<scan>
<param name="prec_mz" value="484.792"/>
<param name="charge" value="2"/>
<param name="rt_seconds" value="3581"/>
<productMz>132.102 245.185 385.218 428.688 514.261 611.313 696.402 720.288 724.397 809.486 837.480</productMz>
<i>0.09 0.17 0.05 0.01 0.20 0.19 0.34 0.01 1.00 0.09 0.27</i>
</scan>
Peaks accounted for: 132.102 y1, 245.185 y2, 385.218 b3, 514.261 b4, 611.313 b5, 724.397 b6, 837.480 b7, 696.402 a6, 809.486 a7
First choice: RIDEPILL
Confidence in the match: high
Chemical formula: C44H77N11O13; Monoisotopic mass: 967.5702 Da; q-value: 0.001; Protein: Protein phosphatase Mn(2+)-dependent 1K (PPM1K, Q8N3J5); Protein positions: 70-77; Observed mass: 967.569 Da; Residues whose order the peaks leave open: R1-D3

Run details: The sample under study is from Homo sapiens. The samples were not digested with a protease. These spectra were measured on Orbitrap Fusion Lumos.